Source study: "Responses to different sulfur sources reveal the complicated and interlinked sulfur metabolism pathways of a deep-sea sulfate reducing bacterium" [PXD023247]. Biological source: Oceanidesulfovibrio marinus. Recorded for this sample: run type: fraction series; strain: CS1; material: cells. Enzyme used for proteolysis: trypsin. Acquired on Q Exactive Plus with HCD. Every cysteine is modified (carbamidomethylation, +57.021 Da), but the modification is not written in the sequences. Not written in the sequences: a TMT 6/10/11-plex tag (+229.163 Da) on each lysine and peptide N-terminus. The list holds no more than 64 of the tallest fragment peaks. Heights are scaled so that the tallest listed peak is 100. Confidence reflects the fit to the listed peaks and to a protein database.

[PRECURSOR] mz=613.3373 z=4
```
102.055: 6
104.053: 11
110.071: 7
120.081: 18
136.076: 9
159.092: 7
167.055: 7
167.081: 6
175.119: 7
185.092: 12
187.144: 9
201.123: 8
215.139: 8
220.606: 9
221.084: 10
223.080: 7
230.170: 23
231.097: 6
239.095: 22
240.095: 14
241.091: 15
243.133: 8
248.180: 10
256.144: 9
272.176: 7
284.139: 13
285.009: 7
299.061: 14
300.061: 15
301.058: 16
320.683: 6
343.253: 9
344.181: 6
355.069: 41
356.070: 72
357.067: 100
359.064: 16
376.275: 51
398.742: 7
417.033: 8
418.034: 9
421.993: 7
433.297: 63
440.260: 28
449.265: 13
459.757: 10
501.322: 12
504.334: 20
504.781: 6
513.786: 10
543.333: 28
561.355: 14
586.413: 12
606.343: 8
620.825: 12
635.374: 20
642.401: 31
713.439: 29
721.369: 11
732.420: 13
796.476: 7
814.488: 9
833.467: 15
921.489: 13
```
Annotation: 376.28: y1; 433.30: y2; 561.36: y3; 732.42: y5; 833.47: y6; 543.33: b3; 642.40: b4; 713.44: b5; 814.49: b6; 796.48: b6-H2O; 344.18: int. TIE; 102.06: E immonium; 104.05: M immonium; 230.17: tag ion
Likeliest peptide: VVDVATTEMTIEVTGNQGK
Estimated probability: 99%
Mods: only the fixed ones | Error: +2.5 ppm | Share of listed intensity explained: 30% | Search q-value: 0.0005 | From protein: Acetolactate synthase small subunit (ilvN, A0A6M4X4Z3) | Residues: 112-130 | Order not fixed by the main ion series: V1-D3, T7-V13, G15-N16